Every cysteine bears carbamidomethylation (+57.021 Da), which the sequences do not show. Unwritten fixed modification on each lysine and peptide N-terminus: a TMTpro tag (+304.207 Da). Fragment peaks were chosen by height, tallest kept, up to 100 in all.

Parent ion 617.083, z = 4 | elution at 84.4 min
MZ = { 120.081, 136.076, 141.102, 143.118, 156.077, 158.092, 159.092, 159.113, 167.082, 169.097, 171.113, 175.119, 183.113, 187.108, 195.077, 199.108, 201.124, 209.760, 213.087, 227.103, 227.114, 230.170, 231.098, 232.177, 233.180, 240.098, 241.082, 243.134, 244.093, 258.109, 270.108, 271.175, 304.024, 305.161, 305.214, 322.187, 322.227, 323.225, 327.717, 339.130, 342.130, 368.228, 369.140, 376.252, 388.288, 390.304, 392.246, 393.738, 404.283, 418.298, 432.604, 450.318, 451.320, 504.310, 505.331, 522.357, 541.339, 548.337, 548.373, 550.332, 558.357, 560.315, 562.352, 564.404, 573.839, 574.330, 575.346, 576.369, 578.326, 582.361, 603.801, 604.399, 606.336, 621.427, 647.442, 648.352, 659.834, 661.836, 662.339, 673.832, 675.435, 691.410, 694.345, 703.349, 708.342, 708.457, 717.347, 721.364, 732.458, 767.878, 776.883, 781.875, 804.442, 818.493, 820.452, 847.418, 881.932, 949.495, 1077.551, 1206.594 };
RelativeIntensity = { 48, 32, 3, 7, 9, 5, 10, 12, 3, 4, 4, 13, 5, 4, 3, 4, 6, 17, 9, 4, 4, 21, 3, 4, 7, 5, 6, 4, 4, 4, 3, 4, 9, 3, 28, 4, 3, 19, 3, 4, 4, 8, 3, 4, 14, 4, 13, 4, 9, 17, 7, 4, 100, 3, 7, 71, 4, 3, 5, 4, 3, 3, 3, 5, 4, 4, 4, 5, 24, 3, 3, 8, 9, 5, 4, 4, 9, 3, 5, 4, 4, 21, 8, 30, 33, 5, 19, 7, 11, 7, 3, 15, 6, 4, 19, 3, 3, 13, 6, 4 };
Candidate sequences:
#1 SWIEEQEM[+15.9949]GSFLSVAK (0.90)
Modifications: oxidation on M8; Calculated mass: 2464.2805 Da; From protein: Cytosol aminopeptidase (Lap3, Q68FS4); Protein positions: 238-253; Organism: Rattus norvegicus; Neutral mass: 2464.303 Da
Assigned peaks:
imm F	120.08
imm W	159.09
cleaved tag	305.21
b1	392.25
y1	451.32
y2-NH3	505.33
y2	522.36
a2	550.33
b2-H2O	560.32
b2	578.33
y3-NH3	604.40
y3	621.43
b3	691.41
y4	708.46
b4	820.45
b5	949.50
b6	1077.55
b7	1206.59

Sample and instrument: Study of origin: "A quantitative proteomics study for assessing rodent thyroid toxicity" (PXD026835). The sample is from Rattus norvegicus. Recorded for this sample: strain: Wistar (RjHan:WI), male; material: liver; fraction: 2. Digestion of the proteins employed trypsin. Spectra were recorded on Q Exactive HF using HCD fragmentation.